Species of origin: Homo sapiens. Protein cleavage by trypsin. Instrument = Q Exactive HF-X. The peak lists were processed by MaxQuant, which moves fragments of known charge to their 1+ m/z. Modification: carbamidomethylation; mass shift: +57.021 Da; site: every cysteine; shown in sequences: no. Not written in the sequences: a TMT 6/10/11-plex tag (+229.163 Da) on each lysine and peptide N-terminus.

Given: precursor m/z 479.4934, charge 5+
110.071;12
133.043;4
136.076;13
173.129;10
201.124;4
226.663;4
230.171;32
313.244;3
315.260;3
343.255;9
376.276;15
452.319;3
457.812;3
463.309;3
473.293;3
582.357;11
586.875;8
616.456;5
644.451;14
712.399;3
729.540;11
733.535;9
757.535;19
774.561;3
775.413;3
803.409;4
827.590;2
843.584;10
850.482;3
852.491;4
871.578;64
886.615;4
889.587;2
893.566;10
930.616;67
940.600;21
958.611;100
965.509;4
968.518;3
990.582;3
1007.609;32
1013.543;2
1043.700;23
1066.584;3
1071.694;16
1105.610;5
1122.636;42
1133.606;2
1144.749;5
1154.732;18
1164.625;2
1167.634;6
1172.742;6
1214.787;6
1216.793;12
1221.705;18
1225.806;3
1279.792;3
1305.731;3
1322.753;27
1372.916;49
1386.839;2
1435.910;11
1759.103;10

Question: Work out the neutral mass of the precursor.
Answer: From (m/z − 1.00728) × 5 we get 2392.431 Da.

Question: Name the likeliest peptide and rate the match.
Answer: GKINSITVDNCKK (0.99)

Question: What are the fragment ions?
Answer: y1 at 376.276; y2 at 733.535; y3 at 893.566; y4 at 1007.609; y5 at 1122.636; y6 at 1221.705; y7 at 1322.753; b2 at 644.451; b3 at 757.535; b4 at 871.578; b5 at 958.611; b6 at 1071.694; b7 at 1172.742; b7(2+) at 586.875; b9 at 1386.839; y4-17 at 990.582; y5-17 at 1105.610; y7-17 at 1305.731; b5-18 at 940.600; b7-18 at 1154.732; a2 at 616.456; a3 at 729.540; a4 at 843.584; a5 at 930.616; a6 at 1043.700; a7 at 1144.749; int. SI-28 at 173.129; int. SI at 201.124; imm. C(cam) at 133.043; intact tag at 230.171

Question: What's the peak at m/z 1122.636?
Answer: The peak at m/z 1122.636 belongs to y5, i.e. the last 5 residues (DNCKK), charge 1+.